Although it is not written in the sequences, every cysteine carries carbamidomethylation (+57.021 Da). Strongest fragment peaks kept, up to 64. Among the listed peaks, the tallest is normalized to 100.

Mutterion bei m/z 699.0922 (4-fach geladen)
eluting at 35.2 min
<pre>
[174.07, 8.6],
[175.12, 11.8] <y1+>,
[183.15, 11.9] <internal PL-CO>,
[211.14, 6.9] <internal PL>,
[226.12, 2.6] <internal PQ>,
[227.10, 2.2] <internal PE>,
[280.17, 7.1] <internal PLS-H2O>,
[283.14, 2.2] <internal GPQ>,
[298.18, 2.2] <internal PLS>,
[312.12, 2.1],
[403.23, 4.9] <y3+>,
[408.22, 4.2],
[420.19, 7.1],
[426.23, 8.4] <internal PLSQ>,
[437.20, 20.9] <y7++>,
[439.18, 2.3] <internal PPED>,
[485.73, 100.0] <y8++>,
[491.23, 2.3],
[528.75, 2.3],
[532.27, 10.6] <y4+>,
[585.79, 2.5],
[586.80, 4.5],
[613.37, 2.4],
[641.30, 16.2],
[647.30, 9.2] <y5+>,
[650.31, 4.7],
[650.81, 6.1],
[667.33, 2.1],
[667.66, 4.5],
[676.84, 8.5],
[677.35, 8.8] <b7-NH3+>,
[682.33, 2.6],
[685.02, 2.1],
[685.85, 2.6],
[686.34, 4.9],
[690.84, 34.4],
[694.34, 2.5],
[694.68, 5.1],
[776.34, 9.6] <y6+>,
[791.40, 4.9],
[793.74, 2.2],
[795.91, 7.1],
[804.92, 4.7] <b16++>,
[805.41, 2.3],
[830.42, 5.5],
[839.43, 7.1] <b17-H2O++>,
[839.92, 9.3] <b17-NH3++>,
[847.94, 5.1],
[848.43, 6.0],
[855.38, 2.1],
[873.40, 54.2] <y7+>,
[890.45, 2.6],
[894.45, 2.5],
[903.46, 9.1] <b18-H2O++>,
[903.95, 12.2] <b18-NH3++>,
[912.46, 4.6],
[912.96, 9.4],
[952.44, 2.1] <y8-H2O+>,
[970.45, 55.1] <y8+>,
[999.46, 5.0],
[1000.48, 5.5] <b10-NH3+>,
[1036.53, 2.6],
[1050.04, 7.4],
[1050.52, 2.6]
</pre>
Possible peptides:
- [Acetyl]-PAGRGRGGEHGPQVPLSQPPEDELDR (prob. 90%)
Chemical formula: C117H185N39O41
Calculated monoisotopic mass: 2792.3590 Da
Explained intensity: 65%
Cleavages seen: 8 of 25
Protein's organism: Homo sapiens

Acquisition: The sample originates from Homo sapiens. MS/MS fragmentation: HCD.